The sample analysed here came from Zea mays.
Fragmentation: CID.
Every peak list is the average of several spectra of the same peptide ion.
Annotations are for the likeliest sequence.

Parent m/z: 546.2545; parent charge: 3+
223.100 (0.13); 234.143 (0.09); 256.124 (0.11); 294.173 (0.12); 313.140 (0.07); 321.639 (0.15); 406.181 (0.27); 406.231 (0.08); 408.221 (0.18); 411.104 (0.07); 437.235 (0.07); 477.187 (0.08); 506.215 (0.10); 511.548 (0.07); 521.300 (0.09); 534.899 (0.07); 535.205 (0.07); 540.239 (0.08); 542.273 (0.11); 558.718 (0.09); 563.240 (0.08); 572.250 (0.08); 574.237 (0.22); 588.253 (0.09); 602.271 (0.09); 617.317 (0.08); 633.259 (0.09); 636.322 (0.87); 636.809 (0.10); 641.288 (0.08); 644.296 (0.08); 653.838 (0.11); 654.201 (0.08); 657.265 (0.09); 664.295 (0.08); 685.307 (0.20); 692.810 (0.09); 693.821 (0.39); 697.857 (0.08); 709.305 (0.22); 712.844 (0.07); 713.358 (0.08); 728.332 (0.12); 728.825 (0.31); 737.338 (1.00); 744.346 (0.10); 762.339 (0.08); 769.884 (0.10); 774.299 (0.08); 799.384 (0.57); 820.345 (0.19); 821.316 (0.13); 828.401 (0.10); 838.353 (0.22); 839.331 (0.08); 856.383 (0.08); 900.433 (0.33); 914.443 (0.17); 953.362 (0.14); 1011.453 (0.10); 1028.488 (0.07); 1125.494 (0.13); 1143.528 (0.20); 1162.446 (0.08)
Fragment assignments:
294.173,y2 +FK
408.221,y3 +N
521.300,y4 +L
636.322,y5 +D
799.384,y6 +Y
900.433,y7 +T
1028.488,y8 +Q
1143.528,y9 +D
572.250,y9++
693.821,y11++ +DK
737.338,y12++ +S
838.353,b7
558.718,b9++ +YD
1011.453,y8-NH3
1125.494,y9-H2O
563.240,y9-H2O++
685.307,y11-NH3++
728.332,y12-H2O++
728.825,y12-NH3++
477.187,b4-NH3
820.345,b7-H2O
821.316,b7-NH3
223.100,a2
540.239,precursor-H2O+++
506.215,internal YDLN
Best match: YSDKDQTYDLNFK (prob. 99%)
Explained intensity: 60% | Cleavages seen: 10 of 12 | Organism: Zea mays | Stretches of unproven order: D3-K4, F12-K13